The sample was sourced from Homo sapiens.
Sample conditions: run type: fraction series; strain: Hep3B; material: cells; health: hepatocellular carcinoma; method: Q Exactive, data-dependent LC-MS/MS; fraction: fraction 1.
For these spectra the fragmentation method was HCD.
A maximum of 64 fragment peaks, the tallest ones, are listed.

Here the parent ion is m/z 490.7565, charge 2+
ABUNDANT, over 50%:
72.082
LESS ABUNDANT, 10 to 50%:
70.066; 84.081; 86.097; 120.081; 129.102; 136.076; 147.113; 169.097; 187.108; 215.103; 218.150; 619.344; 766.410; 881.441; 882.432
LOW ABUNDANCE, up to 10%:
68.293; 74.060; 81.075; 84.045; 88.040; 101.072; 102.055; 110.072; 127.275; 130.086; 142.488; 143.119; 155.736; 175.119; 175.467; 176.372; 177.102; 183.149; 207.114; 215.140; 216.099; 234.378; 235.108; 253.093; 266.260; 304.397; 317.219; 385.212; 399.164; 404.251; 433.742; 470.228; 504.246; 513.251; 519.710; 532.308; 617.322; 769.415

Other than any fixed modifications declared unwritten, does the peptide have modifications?
Negative.

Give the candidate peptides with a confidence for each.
{"VDFSQSVAK": "99%"}

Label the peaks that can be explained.
  72.082 immonium V
  84.045 immonium Q-NH3
  84.081 immonium K-NH3
  88.040 immonium D
  101.072 immonium Q
  120.081 immonium F
  129.102 y_1-H2O
  130.086 y_1-NH3
  147.113 y_1
  187.108 a_2
  207.114 internal FS-CO
  215.103 b_2
  216.099 internal SQ
  218.150 y_2
  235.108 internal FS
  317.219 y_3
  404.251 y_4
  532.308 y_5
  619.344 y_6
  766.410 y_7
  881.441 y_8

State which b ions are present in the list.
b2.

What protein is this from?
Peptidyl-prolyl cis-trans isomerase-like 4 (PPIL4, Q8WUA2), residues 313 to 321.

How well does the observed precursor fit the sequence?
The calculated m/z is 490.7560, so the error is +1.0 ppm.

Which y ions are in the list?
y1, y2, y3, y4, y5, y6, y7 and y8.